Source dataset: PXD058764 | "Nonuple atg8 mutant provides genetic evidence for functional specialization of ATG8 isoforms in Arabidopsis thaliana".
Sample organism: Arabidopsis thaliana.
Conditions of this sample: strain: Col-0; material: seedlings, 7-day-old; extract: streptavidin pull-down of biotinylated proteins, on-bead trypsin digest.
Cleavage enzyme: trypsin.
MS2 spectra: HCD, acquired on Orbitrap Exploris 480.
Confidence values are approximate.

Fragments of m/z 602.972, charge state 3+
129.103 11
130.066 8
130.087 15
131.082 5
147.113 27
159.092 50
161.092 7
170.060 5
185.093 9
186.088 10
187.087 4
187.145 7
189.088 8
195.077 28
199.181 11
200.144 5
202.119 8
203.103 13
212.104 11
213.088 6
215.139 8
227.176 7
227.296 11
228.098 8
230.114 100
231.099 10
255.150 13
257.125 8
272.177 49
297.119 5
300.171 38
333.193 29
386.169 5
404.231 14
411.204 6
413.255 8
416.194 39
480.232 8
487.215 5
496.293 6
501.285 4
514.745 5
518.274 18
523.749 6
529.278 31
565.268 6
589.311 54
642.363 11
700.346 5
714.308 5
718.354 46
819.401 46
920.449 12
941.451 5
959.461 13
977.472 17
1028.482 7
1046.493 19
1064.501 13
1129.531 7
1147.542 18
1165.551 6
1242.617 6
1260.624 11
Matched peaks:
m/z 129.10: y1-H2O+
m/z 130.09: y1-NH3+
m/z 147.11: y1+
m/z 159.09: imm. W
m/z 161.09: int(TS-CO)
m/z 185.09: int(TT-H2O)
m/z 186.09: int(AN)
m/z 187.15: int(LT-CO)
m/z 189.09: int(TS)
m/z 199.18: int(LL-CO)
m/z 202.12: a2+
m/z 203.10: int(TT)
m/z 212.10: b2-H2O+
m/z 213.09: b2-NH3+
m/z 215.14: int(LT)
m/z 227.18: int(LL)
m/z 230.11: b2+
m/z 231.10: int(TE)
m/z 257.13: int(ANA)
m/z 272.18: int(WL-CO)
m/z 300.17: int(WL)
m/z 333.19: y2+
m/z 386.17: int(EANA)
m/z 404.23: y3+
m/z 413.26: int(WLL)
m/z 416.19: b3+
m/z 480.23: y9-H2O++
m/z 501.29: a4+
m/z 518.27: y4+
m/z 523.75: y10-H2O++
m/z 529.28: b4+
m/z 589.31: y5+
m/z 642.36: b5+
m/z 700.35: y6-H2O+
m/z 718.35: y6+
m/z 819.40: y7+
m/z 920.45: y8+
m/z 959.46: y9-H2O+
m/z 977.47: y9+
m/z 1046.49: y10-H2O+
m/z 1064.50: y10+
m/z 1147.54: y11-H2O+
m/z 1165.55: y11+
m/z 1260.62: y12-H2O+
Likeliest peptide: TQWLLTSGTTEANAWK (99%)
Mods: none
Formula: C81H123N21O26
Calculated monoisotopic mass: 1805.8948 Da
Backbone bonds with an ion: 14 of 15
Source protein: Streptavidin (P22629)
Species: Streptomyces avidinii
Observed mass: 1805.894 Da
Stretches of unproven order: T1-Q2